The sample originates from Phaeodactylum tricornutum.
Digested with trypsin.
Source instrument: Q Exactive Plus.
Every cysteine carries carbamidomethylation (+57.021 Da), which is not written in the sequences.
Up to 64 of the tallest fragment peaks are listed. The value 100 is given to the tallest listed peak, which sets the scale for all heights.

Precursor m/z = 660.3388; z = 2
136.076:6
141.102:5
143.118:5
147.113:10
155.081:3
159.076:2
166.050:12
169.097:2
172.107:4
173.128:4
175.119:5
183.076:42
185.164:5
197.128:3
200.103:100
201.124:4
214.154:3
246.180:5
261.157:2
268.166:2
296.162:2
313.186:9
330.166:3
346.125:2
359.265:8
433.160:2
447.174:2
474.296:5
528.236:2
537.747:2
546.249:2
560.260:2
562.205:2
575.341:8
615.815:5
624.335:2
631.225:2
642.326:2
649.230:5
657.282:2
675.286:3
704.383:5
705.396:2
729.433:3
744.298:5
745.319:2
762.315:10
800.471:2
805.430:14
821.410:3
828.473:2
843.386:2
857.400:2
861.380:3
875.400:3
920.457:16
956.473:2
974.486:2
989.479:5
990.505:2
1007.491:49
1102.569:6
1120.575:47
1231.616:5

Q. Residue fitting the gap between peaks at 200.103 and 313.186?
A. Spacing 113.083 -> leucine or isoleucine (L/I), residue mass 113.084.

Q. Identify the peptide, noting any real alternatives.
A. AQLSDTETDLVK (high)

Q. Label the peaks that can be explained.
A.
147.11  y1
172.11  a2
173.13  int. LS-28
183.08  b2-17
200.10  b2
201.12  int. LS
246.18  y2
296.16  b3-17
313.19  b3
330.17  int. TDL
346.13  int. DTE
359.27  y3
433.16  int. SDTE
447.17  int. DTET
474.30  y4
575.34  y5
615.82  y11-18^2
704.38  y6
805.43  y7
920.46  y8
989.48  y9-18
1007.49  y9
1102.57  y10-18
1120.58  y10
1231.62  y11-17

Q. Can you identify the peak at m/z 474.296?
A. m/z 474.296 = y4; the last 4 residues (DLVK), charge 1+.

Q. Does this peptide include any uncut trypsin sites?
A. It has none.

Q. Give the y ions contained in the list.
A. y1, y2, y3, y4, y5, y6, y7, y8, y9 and y10.